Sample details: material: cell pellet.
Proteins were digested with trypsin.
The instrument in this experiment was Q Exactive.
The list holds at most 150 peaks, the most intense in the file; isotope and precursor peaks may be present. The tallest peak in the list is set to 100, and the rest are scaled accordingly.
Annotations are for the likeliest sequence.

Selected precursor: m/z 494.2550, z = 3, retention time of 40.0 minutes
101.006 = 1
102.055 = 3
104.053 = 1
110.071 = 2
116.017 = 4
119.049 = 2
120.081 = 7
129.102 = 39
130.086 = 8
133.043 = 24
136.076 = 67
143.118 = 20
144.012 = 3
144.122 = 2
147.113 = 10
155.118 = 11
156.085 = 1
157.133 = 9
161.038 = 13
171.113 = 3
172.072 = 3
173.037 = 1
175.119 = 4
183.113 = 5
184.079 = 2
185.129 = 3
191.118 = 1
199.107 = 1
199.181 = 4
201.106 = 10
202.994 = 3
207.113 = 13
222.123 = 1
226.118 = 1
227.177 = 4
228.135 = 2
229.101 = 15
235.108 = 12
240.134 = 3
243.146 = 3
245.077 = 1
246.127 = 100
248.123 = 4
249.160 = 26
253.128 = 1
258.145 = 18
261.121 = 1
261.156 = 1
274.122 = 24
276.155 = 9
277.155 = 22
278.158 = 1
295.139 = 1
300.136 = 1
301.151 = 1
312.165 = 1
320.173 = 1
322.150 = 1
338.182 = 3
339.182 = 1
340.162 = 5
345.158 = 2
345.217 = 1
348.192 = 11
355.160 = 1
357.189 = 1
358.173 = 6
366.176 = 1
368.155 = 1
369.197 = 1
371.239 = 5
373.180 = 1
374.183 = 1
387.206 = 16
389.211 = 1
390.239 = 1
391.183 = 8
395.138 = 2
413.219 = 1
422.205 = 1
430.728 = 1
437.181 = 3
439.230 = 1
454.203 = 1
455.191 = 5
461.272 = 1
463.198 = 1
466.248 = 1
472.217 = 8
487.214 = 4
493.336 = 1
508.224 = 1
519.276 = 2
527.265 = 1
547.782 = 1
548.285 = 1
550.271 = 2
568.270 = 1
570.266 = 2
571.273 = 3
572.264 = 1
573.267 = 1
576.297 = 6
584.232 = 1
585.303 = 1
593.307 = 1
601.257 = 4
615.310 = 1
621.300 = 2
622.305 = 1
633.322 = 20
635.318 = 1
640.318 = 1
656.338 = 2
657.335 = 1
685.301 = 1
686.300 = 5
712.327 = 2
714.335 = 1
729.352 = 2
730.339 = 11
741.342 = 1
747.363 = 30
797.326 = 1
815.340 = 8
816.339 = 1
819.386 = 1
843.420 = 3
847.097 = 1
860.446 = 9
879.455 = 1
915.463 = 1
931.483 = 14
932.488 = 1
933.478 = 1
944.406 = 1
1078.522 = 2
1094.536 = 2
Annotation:
* 246.127 = a2
* 136.076 = Y immonium
* 129.102 = y1-H2O
* 747.363 = y7
* 249.160 = internal LY-CO
* 133.043 = a1
* 274.122 = b2
* 277.155 = internal LY
* 633.322 = y6
* 258.145 = y2-H2O
* 387.206 = b3
* 931.483 = y9
* 207.113 = internal YA-CO
* 235.108 = internal YA
* 348.192 = internal LYA
* 730.339 = y7-NH3
* 147.113 = y1
* 276.155 = y2
* 157.133 = internal AI-CO
* 860.446 = y8
* 130.086 = y1-NH3
* 391.183 = y3
* 358.173 = internal GGKD
* 576.297 = y5
* 199.181 = internal LL-CO
* 227.177 = internal LL
* 102.055 = E immonium
* 843.420 = y8-NH3
* 185.129 = internal AI
* 243.146 = internal GGK
* 172.072 = internal NG
* 621.300 = b5
* 228.135 = internal IN
* 1094.536 = y10
* 550.271 = b4
* 729.352 = y7-H2O
* 519.276 = y4
* 301.151 = internal GKD
* 369.197 = b3-H2O
* 615.310 = y6-H2O
* 245.077 = internal DE
* 390.239 = internal LLY
* 357.189 = internal NGGK
* 466.248 = y9++
* 932.488 = y9 13C
* 430.728 = y8++
* 547.782 = y10++
* 278.158 = internal LY 13C
* 622.305 = b5 13C
Assignment: C[Carbamidomethyl]LLYAINGGKDEK
Chance of being right: 99%
Competing matches: n/a
Mods: carbamidomethylation on C1
Theoretical neutral mass: 1479.7392 Da
Precursor mass error: +2.7 ppm
Explained intensity: 71%
Backbone bonds with an ion: 11 of 12
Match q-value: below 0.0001
Residues the ladder does not order: C1-L2